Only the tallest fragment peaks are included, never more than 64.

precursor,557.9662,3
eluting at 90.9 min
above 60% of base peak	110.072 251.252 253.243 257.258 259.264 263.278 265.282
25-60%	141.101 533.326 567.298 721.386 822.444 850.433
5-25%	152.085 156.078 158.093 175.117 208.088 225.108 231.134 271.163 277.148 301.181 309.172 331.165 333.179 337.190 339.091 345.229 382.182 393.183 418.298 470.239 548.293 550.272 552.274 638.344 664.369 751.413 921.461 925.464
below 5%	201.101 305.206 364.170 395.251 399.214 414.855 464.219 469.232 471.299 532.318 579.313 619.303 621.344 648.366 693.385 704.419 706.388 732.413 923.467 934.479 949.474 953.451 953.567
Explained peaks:
- 110.072: imm H
- 158.093: y1-NH3
- 175.117: y1
- 382.182: y3-NH3
- 399.214: y3
- 418.298: b1
- 470.239: y4
- 533.326: b2
- 550.272: y5-NH3
- 567.298: y5
- 638.344: y6
- 664.369: b3
- 721.386: b4
- 751.413: y7
- 822.444: y8
- 850.433: b5
- 921.461: b6
- 934.479: y9-NH3
What it could be:
1) [TMTpro]-LDMGEALAPASHR | 0.99
Chemical formula: C65[13C]7H119N19[15N]2O22S; Theoretical neutral mass: 1670.8735 Da; Error: +2.0 ppm; Matched intensity: 33%; Bonds covered: 11 of 12; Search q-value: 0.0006; Neutral mass: 1670.877 Da; Order taken from the database: S11-H12

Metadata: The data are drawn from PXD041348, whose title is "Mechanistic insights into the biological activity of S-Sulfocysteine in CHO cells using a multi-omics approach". Origin (species): Cricetulus griseus. The study examines how S-sulfocysteine, a cysteine derivative used in feeds, is taken up and metabolized by antibody-producing CHO-K1 GS cells during a fed-batch process. Cells fed cysteine or S-sulfocysteine were sampled over culture days for metabolomics and TMT-based proteomics. These runs are high-pH fractions of one TMT-multiplexed day-10 proteome sample. Sample details: run type: fraction series; strain: CHO-K1 GS; material: cells; extract: tryptic peptides, high pH reversed-phase fraction; fraction: fraction 3. The proteins were cleaved with trypsin. Instrument used: timsTOF Pro.